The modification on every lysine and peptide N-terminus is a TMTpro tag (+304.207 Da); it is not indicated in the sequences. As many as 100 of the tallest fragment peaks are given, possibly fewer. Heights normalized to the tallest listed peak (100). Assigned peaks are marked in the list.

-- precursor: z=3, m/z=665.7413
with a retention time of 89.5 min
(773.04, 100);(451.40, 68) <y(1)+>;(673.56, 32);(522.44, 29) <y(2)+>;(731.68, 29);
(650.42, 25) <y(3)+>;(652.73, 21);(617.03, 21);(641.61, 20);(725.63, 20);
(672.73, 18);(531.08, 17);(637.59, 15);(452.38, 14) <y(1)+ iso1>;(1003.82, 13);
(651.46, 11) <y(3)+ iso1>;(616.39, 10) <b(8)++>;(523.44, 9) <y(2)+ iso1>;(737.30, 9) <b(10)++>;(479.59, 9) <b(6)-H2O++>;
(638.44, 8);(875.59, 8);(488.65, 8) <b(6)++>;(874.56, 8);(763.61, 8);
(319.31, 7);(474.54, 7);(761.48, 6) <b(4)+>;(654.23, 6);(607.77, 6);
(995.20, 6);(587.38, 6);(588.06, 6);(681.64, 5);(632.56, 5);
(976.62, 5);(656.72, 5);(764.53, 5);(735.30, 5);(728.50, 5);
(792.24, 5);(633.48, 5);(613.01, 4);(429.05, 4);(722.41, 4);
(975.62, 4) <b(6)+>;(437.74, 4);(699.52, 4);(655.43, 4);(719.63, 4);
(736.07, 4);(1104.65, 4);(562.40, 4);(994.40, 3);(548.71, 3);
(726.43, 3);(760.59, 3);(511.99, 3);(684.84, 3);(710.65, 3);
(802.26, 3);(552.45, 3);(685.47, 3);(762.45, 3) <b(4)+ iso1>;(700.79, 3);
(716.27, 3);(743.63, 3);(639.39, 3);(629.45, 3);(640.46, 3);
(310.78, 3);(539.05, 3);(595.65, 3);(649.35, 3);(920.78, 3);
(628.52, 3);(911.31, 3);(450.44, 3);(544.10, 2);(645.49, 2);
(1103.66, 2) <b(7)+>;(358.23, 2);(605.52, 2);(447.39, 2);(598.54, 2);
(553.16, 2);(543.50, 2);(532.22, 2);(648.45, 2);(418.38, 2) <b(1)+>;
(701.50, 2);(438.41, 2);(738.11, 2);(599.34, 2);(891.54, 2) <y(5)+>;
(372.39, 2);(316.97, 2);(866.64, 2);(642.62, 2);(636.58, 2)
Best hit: IIETLTQQLQAK picked at isotope +1
Certainty: fairly high
Also possible: MTLLHFIALTVK [very low]
Modified residues: only the fixed ones
Chemical formula: C77[13C]14H158N18[15N]4O26
Calculated mass: 1993.2069 Da
Explained intensity: 27%
Precursor neutral mass: 1994.202 Da (M+1 peak)
Order not fixed by the main ion series: I2-T4, L5-T6

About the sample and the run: Sample source (organism): Homo sapiens. Trypsin digestion with RapiGest, TMTpro 16plex labelling, C18 SPE, Accucore150 column 180 min gradient, Orbitrap Fusion Lumos, MS3 TMT with real-time search. Conditions of this sample: strain: HEK293T; material: cultured cells; extract: AHA-labelled newly synthesized proteins, streptavidin enrichment. Protease for the digest: trypsin. The peptide ions were fragmented by CID; the mass spectrometer was Orbitrap Fusion Lumos. Fragment masses are of low resolution, good to about 0.5 m/z.